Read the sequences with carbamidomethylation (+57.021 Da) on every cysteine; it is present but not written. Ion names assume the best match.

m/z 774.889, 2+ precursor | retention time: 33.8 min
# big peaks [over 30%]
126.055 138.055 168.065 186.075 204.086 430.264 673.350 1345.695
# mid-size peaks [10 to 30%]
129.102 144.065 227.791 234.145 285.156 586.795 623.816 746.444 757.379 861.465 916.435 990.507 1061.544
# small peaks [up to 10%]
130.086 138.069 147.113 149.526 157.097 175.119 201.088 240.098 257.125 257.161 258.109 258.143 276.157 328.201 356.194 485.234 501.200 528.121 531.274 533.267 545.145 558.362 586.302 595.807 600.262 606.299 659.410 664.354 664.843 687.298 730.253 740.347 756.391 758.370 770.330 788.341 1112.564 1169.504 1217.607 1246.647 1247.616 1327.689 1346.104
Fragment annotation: 147.11: y1 +K, 234.15: y2 +S, 430.26: y4 +PV, 558.36: y5 +K, 659.41: y6 +T, 746.44: y7 +S, 861.47: y8 +D, 990.51: y9 +E, 1061.54: y10 +A, 531.27: y10^2, 1246.65: y12 +GQ, 623.82: y12^2, 157.10: b2 +VG, 285.16: b3 +Q, 356.19: b4 +A, 485.23: b5 +E, 600.26: b6 +D, 687.30: b7 +S, 788.34: b8 +T, 916.44: b9 +K, 1112.56: b11 +PV, 130.09: y1-NH3, 586.30: y11-H2O^2, 586.80: y11-NH3^2, 770.33: b8-H2O, 129.10: a2, 257.16: a3, 138.06: oxonium HexNAc fragment, 144.07: oxonium HexNAc fragment, 168.07: oxonium HexNAc-2H2O, 186.08: oxonium HexNAc-H2O, 204.09: oxonium HexNAc, 673.35: Y0^2, 1345.70: Y0, 201.09: internal AE, 257.13: internal GQA
Proposed peptide: VGQAEDSTKPVSK, carrying O-linked sugar of composition HexNAc1 (+203.079 Da) at an undetermined site
Estimated confidence: fairly confident, 90%
Neutral mass: 1547.763 Da

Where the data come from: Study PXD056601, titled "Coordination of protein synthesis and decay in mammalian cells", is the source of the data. The sample was sourced from Mus musculus. The proteins had been digested by trypsin. Instrument = Orbitrap Exploris 480; fragmentation = HCD.